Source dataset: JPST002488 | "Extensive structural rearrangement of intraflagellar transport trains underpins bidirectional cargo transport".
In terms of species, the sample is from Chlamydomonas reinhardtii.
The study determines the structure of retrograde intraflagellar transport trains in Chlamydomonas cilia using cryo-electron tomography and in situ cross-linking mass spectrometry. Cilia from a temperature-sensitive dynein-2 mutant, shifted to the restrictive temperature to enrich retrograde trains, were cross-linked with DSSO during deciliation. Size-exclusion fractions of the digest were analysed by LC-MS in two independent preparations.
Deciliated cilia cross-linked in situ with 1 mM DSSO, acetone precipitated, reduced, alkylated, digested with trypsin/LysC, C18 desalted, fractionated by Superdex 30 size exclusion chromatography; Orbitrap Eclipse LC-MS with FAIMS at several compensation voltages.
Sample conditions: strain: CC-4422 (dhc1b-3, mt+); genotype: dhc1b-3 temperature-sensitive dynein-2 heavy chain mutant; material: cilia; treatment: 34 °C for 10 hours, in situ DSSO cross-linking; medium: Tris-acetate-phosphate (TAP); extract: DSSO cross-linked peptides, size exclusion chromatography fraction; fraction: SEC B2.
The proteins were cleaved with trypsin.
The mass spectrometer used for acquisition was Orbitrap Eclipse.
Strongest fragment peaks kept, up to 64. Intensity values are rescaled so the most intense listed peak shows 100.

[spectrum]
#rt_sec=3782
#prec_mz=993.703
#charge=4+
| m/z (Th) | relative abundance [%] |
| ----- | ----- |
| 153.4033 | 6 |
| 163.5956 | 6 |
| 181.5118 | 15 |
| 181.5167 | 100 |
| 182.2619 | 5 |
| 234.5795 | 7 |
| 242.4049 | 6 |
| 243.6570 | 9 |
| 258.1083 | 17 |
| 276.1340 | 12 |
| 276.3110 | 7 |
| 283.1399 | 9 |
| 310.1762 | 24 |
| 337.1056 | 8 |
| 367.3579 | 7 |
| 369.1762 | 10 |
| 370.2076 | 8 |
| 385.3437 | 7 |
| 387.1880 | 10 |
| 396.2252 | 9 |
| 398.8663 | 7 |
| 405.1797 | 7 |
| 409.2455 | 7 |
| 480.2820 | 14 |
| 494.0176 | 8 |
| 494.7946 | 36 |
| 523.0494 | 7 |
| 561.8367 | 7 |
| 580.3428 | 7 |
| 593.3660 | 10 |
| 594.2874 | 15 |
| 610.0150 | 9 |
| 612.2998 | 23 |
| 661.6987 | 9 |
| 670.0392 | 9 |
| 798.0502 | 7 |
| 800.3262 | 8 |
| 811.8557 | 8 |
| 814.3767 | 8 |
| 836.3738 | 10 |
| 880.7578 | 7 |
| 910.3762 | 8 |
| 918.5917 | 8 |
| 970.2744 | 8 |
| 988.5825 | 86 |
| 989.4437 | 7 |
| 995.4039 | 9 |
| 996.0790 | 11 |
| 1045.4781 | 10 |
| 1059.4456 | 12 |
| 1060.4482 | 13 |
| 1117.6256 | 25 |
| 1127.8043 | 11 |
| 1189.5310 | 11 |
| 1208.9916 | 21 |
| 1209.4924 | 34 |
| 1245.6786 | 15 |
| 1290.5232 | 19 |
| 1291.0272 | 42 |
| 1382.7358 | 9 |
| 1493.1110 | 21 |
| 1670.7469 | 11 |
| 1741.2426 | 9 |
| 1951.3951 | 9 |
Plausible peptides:
1. EKEPQPPNLDFEMDPEDEEM(+15.99)YFQEPGQLLAVYK (confidence 0.70)
2. EKEPQPPNLDFEM(+15.99)DPEDEEMYFQEPGQLLAVYK (confidence 0.20)
The peaks do not settle the modification site.
Protein: Cilia- and flagella-associated protein 100 (FAP100, A8I4E9)
Protein positions: 311-343
Observed mass: 3970.783 Da
Annotated peaks for the leading candidate: internal-PGQ (283.1399), y2 (310.1762), b3-H2O (369.1762), b3 (387.1880), internal-PGQL (396.2252), internal-FQE (405.1797), y3 (409.2455), y4 (480.2820), y9^2 (494.7946), internal-PGQLLA (580.3428), y5 (593.3660), b5-H2O (594.2874), b5 (612.2998), y9 (988.5825), prec-NH3^4 (989.4437), y10 (1117.6256), b20^2 (1208.9916), b20^2+i (1209.4924), y11 (1245.6786), b21^2 (1290.5232), b21^2+i (1291.0272), b14 (1670.7469)